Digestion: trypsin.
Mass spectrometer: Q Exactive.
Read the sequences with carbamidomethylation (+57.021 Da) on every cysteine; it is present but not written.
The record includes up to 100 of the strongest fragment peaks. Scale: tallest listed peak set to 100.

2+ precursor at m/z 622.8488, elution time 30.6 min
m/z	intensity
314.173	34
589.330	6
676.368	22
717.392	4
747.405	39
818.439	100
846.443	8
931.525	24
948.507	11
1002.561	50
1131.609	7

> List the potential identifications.
LEAIAASTIAER
Match probability: 99%

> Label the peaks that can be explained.
314.17 b3, 589.33 y5, 676.37 y6, 747.41 y7, 818.44 y8, 931.53 y9, 1002.56 y10, 1131.61 y11

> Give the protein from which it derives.
AAA+ ATPase domain-containing protein (AXX17_At1g67380, A0A178W8K7), residues 295 to 306 (other genes whose proteins hold it: 5).